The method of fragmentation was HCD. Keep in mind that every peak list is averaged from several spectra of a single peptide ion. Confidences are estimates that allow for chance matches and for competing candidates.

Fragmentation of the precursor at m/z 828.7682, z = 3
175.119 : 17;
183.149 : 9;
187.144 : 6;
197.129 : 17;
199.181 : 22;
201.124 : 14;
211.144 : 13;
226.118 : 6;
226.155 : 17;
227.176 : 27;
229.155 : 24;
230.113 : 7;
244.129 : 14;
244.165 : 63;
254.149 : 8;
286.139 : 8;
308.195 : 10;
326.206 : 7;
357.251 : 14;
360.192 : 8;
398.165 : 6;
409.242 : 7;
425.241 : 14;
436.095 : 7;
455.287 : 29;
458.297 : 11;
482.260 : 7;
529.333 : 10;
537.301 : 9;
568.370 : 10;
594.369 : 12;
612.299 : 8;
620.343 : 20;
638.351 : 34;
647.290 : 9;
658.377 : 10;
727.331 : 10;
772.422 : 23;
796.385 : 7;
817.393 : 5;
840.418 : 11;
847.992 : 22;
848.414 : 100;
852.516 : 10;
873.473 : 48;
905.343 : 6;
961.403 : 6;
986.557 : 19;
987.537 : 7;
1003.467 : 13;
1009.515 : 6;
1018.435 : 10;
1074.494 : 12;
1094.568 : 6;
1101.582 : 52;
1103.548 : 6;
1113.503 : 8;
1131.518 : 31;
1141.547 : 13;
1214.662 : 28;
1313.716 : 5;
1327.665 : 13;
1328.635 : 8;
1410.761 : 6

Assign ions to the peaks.
244.165: y2, 1101.582: y10, 873.473: y8, 455.287: b4, 1214.662: y11, 227.176: b2, 772.422: y7, 199.181: a2, 986.557: y9, 226.155: y2-H2O, 425.241: int PVID, 357.251: y3, 1074.494: b11, 458.297: y4, 529.333: y5, 568.370: b5, 658.377: y6, 254.149: int GPV, 226.118: int AGP, 1410.761: y13, 817.393: b8, 1313.716: y12

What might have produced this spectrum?
LLIDIC(+31.99)GGEAGPVIDITNEATLPK [very high]

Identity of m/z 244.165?
That's y2 at m/z 244.165, in other words the last 2 residues (PK), charge 1+.